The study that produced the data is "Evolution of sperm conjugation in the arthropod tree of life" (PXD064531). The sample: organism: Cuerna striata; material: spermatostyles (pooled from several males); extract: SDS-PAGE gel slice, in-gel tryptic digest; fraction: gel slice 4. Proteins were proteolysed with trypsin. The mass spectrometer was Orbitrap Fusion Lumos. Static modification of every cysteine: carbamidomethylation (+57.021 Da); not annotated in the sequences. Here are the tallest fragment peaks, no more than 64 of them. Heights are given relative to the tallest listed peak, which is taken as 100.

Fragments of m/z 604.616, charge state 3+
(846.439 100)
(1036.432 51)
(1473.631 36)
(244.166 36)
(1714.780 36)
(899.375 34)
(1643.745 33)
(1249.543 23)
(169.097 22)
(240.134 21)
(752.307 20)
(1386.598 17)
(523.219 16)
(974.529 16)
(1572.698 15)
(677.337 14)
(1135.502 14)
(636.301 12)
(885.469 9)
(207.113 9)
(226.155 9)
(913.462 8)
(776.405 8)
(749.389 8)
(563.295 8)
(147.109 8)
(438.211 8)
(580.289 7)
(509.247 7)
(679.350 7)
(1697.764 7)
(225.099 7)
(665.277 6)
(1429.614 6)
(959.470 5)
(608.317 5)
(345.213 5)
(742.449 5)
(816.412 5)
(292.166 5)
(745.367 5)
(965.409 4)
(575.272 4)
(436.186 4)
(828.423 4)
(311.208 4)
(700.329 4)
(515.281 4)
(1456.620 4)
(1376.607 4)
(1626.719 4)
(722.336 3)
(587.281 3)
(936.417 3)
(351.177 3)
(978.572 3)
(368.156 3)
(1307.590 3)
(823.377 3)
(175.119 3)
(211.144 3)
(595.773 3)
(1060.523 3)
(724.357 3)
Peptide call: PAAVSHNVHFSCCTPK (prob. 99%)
Modifications: only the fixed ones
Formula: C77H118N24O23S2
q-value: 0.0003
Residues the ladder does not order: P15-K16
Assigned peaks:
169.097 → b2
225.099 → int(SH)
226.155 → y2-H2O
240.134 → b3
244.166 → y2
345.213 → y3
351.177 → int(HNV)
438.211 → int(VSHN)
563.295 → b6
665.277 → y5
677.337 → b7
752.307 → y6
776.405 → b8
885.469 → a9
899.375 → y7
913.462 → b9
1036.432 → y8
1060.523 → b10
1135.502 → y9
1249.543 → y10
1307.590 → b12
1386.598 → y11
1456.620 → y12-NH3
1473.631 → y12
1572.698 → y13
1626.719 → y14-NH3
1643.745 → y14
1697.764 → y15-NH3
1714.780 → y15